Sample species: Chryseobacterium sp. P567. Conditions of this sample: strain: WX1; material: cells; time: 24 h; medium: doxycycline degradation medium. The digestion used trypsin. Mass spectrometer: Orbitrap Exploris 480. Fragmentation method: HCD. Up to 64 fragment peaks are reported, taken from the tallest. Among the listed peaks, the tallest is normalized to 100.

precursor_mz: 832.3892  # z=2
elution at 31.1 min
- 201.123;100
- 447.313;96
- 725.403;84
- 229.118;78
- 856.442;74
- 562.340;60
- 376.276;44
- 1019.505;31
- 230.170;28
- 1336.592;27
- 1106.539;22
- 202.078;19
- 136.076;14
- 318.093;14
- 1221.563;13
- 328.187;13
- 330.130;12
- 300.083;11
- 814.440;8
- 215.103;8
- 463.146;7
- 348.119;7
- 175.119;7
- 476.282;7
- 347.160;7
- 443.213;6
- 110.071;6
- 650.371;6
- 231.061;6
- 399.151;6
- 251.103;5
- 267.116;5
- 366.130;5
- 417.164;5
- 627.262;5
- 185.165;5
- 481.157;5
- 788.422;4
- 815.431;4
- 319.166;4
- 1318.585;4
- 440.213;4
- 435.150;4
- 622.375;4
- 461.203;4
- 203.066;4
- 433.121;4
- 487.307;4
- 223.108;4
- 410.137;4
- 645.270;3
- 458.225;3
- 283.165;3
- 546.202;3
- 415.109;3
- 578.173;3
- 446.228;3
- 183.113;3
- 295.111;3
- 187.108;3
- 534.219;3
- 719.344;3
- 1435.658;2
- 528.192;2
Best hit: DLVDDSYMYDAK[+229.1629] - high, 99%
Mods: a TMT 6/10/11-plex tag on K12; Calculated monoisotopic mass: 1662.7650 Da; Error: -0.7 ppm; Explained intensity: 85%
Fragment annotation: 376.276 y1, 447.313 y2, 562.340 y3, 725.403 y4, 856.442 y5, 1019.505 y6, 1106.539 y7, 1221.563 y8, 1336.592 y9, 1435.658 y10, 229.118 b2, 328.187 b3, 443.213 b4, 645.270 b6, 1318.585 y9-H2O, 627.262 b6-H2O, 201.123 a2, 187.108 internal-VD-CO, 203.066 internal-DS, 215.103 internal-VD, 223.108 internal-SY-CO, 231.061 internal-DD, 251.103 internal-SY, 267.116 internal-YM-CO, 295.111 internal-YM, 300.083 internal-DDS-H2O, 318.093 internal-DDS, 330.130 internal-VDD, 348.119 internal-DSY-H2O, 366.130 internal-DSY, 410.137 internal-MYD, 417.164 internal-VDDS, 481.157 internal-DDSY, 136.076 immonium Y, 230.170 intact tag